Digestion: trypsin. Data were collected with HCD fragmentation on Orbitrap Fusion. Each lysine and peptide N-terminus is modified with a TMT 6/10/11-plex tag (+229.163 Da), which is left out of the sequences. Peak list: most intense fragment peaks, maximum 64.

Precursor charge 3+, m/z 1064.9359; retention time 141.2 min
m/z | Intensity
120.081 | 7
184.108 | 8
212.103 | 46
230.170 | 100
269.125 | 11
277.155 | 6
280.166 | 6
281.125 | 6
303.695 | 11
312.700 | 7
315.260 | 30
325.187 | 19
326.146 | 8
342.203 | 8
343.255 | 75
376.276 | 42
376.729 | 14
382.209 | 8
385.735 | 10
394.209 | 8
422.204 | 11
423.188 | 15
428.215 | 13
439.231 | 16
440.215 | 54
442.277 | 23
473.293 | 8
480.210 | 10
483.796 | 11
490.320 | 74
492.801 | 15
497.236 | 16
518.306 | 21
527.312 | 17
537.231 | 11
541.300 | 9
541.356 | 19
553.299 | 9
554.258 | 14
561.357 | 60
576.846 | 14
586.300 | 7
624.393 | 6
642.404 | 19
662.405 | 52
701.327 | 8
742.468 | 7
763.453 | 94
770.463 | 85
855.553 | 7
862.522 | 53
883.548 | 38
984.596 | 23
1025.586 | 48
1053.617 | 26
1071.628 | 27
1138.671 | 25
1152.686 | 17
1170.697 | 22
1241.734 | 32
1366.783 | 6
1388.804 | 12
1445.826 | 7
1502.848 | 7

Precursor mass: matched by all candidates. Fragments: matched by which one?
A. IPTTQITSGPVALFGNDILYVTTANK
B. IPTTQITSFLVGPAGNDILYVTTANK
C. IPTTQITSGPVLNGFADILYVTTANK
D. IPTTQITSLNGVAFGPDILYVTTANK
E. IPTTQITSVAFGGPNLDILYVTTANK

Answer: E

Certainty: firm
Identified fragments: 120.081 [imm F]; 184.108 [internal PN-CO]; 212.103 [internal PN]; 230.170 [whole tag]; 269.125 [internal GPN]; 277.155 [internal LY]; 315.260 [a1]; 325.187 [internal PNL]; 326.146 [internal GGPN]; 342.203 [internal LDI]; 343.255 [b1]; 376.276 [y1]; 382.209 [internal GPNL]; 428.215 [internal PTTQ]; 440.215 [internal PNLD]; 473.293 [y2-NH3]; 490.320 [y2]; 541.300 [internal PTTQI]; 541.356 [b3]; 553.299 [internal PNLDI]; 561.357 [y3]; 624.393 [b4-H2O]; 642.404 [b4]; 662.405 [y4]; 742.468 [a5]; 763.453 [y5]; 770.463 [b5]; 855.553 [a6]; 862.522 [y6]; 883.548 [b6]; 984.596 [b7]; 1025.586 [y7]; 1053.617 [b8-H2O]; 1071.628 [b8]; 1138.671 [y8]; 1152.686 [b9-H2O]; 1170.697 [b9]; 1241.734 [b10]; 1366.783 [y10]; 1388.804 [b11]; 1445.826 [b12]; 1502.848 [b13]